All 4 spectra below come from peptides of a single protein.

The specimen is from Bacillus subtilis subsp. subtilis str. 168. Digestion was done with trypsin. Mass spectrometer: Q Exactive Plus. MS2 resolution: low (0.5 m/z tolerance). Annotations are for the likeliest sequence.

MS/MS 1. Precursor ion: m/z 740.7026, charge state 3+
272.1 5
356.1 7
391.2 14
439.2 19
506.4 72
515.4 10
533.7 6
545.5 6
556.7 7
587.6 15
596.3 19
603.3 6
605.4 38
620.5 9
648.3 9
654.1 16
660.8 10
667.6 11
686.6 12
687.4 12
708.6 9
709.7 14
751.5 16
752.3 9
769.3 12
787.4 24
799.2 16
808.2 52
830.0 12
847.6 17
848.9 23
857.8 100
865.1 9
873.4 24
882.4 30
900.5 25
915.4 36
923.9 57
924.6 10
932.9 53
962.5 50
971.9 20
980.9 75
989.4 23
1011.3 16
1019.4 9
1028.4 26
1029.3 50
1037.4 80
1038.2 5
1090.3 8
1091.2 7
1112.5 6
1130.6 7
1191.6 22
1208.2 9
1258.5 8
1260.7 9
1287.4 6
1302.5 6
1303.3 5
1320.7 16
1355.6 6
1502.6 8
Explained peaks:
- 391.2: y3 +MLK
- 605.4: y5 +VD
- 847.6: y7 +EL
- 962.5: y8 +D
- 1191.6: y10 +TQ
- 596.3: y10²⁺
- 1320.7: y11 +E
- 660.8: y11²⁺
- 882.4: y15²⁺
- 932.9: y16²⁺ +T
- 989.4: y17²⁺ +I
- 356.1: b3 +EII
- 787.4: b7
- 900.5: b8 +I
- 515.4: b9²⁺ +E
- 1130.6: b10 +T
- 1258.5: b11 +Q
- 687.4: b12²⁺ +D
- 1502.6: b13 +E
- 752.3: b13²⁺
- 808.2: b14²⁺ +L
- 857.8: b15²⁺ +V
- 915.4: b16²⁺ +D
- 980.9: b17²⁺ +M
- 1037.4: b18²⁺ +L
- 708.6: y12-H2O²⁺
- 830.0: y14-H2O²⁺
- 873.4: y15-H2O²⁺
- 923.9: y16-H2O²⁺
- 439.2: b4-H2O
- 769.3: b7-H2O
- 1112.5: b10-H2O
- 556.7: b10-H2O²⁺
- 1355.6: b12-H2O
- 848.9: b15-H2O²⁺
- 971.9: b17-H2O²⁺
- 506.4: b9-H2O²⁺ or y4
Rank 1: EIITSNEIETQDELVDMLK - confident, 99%

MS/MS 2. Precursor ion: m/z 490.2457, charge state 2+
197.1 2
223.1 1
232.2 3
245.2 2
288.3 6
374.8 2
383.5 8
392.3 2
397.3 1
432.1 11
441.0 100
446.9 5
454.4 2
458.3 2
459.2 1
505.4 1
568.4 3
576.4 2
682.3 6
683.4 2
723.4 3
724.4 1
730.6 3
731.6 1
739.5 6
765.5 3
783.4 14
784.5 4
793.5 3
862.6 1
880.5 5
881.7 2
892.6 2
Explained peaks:
- 397.3: y3 +SYK
- 454.4: y4 +G
- 568.4: y5 +N
- 682.3: y6 +N
- 783.4: y7 +T
- 880.5: y8 +P
- 441.0: y8²⁺
- 197.1: b2 +VP
- 765.5: y7-H2O
- 383.5: y7-H2O²⁺
- 432.1: y8-H2O²⁺
- 683.4: y6+i
- 784.5: y7+i
Rank 1: VPTNNGSYK - confident, 99%

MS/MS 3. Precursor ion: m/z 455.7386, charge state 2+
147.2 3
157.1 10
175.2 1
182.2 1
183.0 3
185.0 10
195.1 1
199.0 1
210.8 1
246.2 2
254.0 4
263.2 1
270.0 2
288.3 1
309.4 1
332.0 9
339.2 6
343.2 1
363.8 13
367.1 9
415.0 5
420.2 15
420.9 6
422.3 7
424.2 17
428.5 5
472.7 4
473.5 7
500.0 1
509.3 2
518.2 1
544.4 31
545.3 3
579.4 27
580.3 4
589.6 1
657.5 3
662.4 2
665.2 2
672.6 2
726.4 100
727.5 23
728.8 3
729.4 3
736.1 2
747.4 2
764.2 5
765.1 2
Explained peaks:
- 147.2: y1 +K
- 246.2: y2 +V
- 579.4: y5 +DAF
- 726.4: y6 +M[+15.9949]
- 363.8: y6²⁺
- 420.2: y7²⁺ +L
- 185.0: b2 +AL
- 332.0: b3 +M[+15.9949]
- 764.2: b7
- 157.1: a2
- 580.3: y5+i
- 727.5: y6+i
- 765.1: b7+i
Rank 1: ALM[+15.9949]DAFVK - confident, 99%

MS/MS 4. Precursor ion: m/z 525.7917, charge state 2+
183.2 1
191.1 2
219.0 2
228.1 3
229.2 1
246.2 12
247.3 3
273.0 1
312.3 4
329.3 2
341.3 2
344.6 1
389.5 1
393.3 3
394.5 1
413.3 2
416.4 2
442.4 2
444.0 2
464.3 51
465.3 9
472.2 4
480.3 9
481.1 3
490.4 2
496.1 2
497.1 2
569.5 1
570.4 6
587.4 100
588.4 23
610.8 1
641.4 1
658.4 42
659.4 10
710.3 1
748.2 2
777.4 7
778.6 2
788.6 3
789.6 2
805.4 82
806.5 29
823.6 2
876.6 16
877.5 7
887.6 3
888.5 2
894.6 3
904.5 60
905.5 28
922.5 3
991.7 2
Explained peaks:
- 246.2: y2 +VK
- 393.3: y3 +F
- 464.3: y4 +A
- 894.6: y8
- 228.1: b2 +RA
- 472.2: b4 +LM
- 587.4: b5 +D
- 658.4: b6 +A
- 805.4: b7 +F
- 904.5: b8 +V
- 570.4: b5-NH3
- 777.4: a7
- 876.6: a8 or y8-H2O
- 394.5: y3+i
- 465.3: y4+i
- 588.4: b5+i
- 659.4: b6+i
- 806.5: b7+i
- 905.5: b8+i
Rank 1: RALMDAFVK - confident, 99%

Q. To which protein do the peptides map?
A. Arginine repressor (argR, P17893).

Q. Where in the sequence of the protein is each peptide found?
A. EIITSNEIETQDELVDMLK (12-30), VPTNNGSYK (53-61), RALMDAFVK (78-86), ALMDAFVK (79-86).

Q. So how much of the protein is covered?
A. Sequence coverage: 37/149 residues, 25%.